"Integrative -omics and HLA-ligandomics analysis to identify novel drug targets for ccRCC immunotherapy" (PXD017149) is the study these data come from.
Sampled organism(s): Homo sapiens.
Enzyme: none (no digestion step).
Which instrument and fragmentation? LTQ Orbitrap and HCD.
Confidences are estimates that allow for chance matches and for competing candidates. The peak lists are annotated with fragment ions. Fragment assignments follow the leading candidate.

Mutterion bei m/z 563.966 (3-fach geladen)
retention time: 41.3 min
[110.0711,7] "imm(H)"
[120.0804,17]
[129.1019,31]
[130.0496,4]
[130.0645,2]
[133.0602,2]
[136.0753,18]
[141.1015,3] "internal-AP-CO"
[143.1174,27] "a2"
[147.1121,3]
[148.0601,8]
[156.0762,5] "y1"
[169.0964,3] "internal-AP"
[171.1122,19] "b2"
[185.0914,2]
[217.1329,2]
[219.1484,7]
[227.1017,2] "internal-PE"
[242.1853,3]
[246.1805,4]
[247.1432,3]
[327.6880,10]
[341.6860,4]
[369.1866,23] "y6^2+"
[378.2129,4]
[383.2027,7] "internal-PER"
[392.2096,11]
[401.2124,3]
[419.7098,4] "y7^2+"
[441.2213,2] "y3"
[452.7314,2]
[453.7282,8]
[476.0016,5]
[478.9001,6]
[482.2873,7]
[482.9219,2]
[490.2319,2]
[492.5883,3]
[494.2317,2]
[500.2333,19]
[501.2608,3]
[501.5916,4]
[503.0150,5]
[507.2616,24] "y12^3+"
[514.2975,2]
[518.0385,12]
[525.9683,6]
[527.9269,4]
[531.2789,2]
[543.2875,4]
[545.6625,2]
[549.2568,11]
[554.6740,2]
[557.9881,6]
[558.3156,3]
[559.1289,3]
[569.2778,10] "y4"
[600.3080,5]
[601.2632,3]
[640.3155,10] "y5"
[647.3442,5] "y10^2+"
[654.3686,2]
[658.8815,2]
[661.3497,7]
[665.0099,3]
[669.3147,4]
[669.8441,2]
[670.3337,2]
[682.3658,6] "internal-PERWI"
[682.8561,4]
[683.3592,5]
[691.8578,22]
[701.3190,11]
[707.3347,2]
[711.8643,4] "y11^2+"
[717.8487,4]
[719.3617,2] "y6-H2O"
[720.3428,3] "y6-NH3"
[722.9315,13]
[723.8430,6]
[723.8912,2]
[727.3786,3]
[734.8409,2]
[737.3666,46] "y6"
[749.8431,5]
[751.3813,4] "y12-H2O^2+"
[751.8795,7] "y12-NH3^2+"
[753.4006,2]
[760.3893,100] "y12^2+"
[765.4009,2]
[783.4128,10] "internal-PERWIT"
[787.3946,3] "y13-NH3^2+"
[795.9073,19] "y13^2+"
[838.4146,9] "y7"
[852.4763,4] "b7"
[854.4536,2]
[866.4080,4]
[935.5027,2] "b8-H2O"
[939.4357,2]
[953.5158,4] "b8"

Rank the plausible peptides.
#1 VAPERWITPAQREH - firm